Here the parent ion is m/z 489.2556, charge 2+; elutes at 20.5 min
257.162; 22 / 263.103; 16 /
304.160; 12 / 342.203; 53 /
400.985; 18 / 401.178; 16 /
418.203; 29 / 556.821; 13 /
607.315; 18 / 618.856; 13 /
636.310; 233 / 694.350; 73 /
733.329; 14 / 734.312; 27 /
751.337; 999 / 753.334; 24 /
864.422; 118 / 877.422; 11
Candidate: LIDFANER
Estimated probability: 99%
Modifications: none
Formula: C43H68N12O14
Monoisotopic mass: 976.4978 Da
Protein's organism: Myxococcus xanthus
Precursor neutral mass: 976.497 Da
Marked peaks:
int DF 263.103
y2+ 304.160
b3+ 342.203
y3-NH3+ 401.178
y3+ 418.203
y5+ 636.310
y6-H2O+ 733.329
y6-NH3+ 734.312
y6+ 751.337
y7+ 864.422

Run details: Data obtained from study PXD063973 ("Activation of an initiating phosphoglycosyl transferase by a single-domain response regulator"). Organism(s): Myxococcus xanthus DK 1622. The sample: strain: DK1622 background; material: cells. Proteolysis was carried out with trypsin. Spectra from Orbitrap Exploris 480, fragmentation method HCD.